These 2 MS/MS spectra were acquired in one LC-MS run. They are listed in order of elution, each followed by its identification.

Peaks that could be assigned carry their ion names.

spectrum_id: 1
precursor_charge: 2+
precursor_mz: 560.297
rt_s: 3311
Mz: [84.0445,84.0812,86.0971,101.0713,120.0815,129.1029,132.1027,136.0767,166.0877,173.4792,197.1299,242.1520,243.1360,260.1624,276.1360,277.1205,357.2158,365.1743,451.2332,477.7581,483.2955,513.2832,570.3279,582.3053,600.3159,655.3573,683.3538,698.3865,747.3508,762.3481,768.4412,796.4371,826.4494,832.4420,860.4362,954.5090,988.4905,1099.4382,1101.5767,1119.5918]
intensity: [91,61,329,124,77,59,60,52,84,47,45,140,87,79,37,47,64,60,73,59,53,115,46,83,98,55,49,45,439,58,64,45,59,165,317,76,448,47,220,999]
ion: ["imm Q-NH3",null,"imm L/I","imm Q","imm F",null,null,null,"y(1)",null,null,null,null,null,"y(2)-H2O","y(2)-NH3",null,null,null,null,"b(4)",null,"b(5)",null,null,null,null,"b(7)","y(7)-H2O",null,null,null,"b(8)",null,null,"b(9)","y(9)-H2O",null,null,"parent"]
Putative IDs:
#1 LLQQSGAQQF	0.85
#2 anything else	0.15

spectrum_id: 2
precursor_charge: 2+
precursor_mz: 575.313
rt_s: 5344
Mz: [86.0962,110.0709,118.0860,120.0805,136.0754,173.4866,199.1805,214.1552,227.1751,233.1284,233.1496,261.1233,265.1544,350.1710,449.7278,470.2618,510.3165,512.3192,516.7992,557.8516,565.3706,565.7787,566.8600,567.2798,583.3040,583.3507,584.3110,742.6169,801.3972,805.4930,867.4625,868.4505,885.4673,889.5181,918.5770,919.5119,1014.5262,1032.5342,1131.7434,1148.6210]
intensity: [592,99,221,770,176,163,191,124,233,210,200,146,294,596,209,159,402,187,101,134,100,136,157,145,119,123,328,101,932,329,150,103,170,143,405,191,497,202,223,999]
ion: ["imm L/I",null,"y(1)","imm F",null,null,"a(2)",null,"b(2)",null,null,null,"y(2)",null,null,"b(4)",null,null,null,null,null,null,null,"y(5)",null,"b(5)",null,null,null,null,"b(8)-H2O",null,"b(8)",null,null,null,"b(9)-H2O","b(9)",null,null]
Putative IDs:
#1 LLDQINSTFV	0.95

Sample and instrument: The sample under study is from Homo sapiens. Conditions of this sample: run type: fraction series; strain: SK-N-MC expressing HLA-A*02:01; material: cells; health: Ewing sarcoma; treatment: untreated; extract: HLA class I peptides (bb7.2 immunoprecipitation); fraction: 5. Undigested sample; no protease applied. Instrument for these spectra: Orbitrap Fusion.